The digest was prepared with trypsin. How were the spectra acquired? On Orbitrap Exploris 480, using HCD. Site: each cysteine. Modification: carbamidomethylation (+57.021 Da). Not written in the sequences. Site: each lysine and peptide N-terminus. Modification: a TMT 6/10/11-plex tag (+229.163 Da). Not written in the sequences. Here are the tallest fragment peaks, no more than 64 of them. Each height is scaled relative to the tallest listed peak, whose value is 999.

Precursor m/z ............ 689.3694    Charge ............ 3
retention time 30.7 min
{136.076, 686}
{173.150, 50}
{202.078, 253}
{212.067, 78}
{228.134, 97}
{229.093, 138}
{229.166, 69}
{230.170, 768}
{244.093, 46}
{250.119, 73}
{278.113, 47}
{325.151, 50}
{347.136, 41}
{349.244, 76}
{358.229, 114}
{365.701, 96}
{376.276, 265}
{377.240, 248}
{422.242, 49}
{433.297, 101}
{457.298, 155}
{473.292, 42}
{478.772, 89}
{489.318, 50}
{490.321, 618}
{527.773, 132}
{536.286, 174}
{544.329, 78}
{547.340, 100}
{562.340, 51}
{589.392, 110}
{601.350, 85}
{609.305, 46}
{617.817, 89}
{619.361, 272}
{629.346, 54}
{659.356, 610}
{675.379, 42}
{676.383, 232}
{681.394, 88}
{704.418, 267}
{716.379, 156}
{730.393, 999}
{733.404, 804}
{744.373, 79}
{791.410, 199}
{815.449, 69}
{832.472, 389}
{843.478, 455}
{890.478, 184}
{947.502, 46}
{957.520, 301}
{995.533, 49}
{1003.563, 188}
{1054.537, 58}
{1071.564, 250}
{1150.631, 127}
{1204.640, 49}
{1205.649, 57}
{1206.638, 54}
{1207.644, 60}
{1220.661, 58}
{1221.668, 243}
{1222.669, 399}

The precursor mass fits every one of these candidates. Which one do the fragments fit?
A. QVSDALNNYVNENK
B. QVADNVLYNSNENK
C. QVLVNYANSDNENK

Answer: A (QVSDALNNYVNENK). Matched b and y ions: 14 for A, 6 for B and 6 for C.

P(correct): 0.99
Annotated peaks:
376.276,y(1)
490.321,y(2)
619.361,y(3)
733.404,y(4)
832.472,y(5)
995.533,y(6)
358.229,b(1)
457.298,b(2)
544.329,b(3)
659.356,b(4)
730.393,b(5)
843.478,b(6)
957.520,b(7)
1071.564,b(8)
473.292,y(2)-NH3
601.350,y(3)-H2O
716.379,y(4)-NH3
815.449,y(5)-NH3
1054.537,b(8)-NH3
228.134,internal LN
229.093,internal NN
244.093,internal NE
250.119,internal NY-CO
278.113,internal NY
136.076,imm. Y
230.170,tag ion